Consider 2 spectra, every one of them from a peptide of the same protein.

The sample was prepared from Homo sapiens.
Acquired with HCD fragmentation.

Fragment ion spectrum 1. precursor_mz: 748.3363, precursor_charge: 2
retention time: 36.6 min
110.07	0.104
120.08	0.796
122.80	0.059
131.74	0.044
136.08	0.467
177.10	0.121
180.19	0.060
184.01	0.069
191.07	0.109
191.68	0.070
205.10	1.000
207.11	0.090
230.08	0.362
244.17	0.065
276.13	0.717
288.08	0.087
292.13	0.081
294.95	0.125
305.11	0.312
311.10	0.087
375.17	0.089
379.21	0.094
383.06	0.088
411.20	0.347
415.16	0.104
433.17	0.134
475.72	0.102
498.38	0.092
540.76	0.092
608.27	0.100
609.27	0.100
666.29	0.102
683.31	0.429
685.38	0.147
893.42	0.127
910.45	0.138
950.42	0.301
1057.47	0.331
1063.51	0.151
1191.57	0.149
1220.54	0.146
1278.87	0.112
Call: FGAYM[Oxidation]QVHIQNDG
Estimated confidence: confident
Peaks accounted for: imm H = 110.07, imm F = 120.08, imm Y = 136.08, a2 = 177.10, y2 = 191.07, b2 = 205.10, internal ND = 230.08, b3 = 276.13, y3-NH3 = 288.08, internal GAY = 292.13, y3 = 305.11, internal HIQ = 379.21, y4-H2O = 415.16, y4 = 433.17, b8^2 = 475.72, y6-NH3 = 666.29, y6 = 683.31, y8-NH3 = 893.42, y8 = 910.45, b8 = 950.42, y9 = 1057.47, b9 = 1063.51, b10 = 1191.57, y10 = 1220.54

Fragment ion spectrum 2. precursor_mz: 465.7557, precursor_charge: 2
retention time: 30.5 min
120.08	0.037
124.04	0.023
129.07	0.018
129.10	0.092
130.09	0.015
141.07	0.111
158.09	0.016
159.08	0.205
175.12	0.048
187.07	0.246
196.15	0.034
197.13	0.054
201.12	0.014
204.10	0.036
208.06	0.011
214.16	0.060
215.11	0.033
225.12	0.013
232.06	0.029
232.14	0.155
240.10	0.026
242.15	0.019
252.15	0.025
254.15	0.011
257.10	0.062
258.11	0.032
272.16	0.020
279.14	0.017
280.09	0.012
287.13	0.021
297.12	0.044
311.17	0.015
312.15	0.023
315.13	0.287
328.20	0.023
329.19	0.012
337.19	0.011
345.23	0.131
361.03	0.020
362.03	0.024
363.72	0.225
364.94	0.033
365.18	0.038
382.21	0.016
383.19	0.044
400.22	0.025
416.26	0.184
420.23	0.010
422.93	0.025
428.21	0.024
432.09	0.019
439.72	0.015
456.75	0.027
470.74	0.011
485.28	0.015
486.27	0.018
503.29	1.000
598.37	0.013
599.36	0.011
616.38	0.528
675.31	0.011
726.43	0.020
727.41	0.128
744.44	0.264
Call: GEQISAIGR
Estimated confidence: confident
Peaks accounted for: y1-NH3 = 158.09, a2 = 159.08, y1 = 175.12, b2 = 187.07, internal IS = 201.12, internal QI-CO = 214.16, y2-NH3 = 215.11, y2 = 232.14, internal EQ-H2O = 240.10, internal QI = 242.15, y5^2 = 252.15, internal ISA-H2O = 254.15, internal EQ = 258.11, internal ISA = 272.16, a3 = 287.13, b3-H2O = 297.12, internal QIS-H2O = 311.17, b3 = 315.13, y3-NH3 = 328.20, internal QIS = 329.19, y3 = 345.23, y7-H2O^2 = 363.72, a4 = 400.22, y4 = 416.26, b4 = 428.21, prec-H2O^2 = 456.75, y5-H2O = 485.28, y5-NH3 = 486.27, y5 = 503.29, y6-H2O = 598.37, y6 = 616.38, y7-H2O = 726.43, y7-NH3 = 727.41, y7 = 744.44

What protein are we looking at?
D-aminoacyl-tRNA deacylase 1 (DTD1, Q8TEA8).

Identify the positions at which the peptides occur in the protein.
GEQISAIGR (17-25), FGAYMQVHIQNDG (127-139).

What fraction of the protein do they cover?
Out of 209 residues, 22; that is 11%.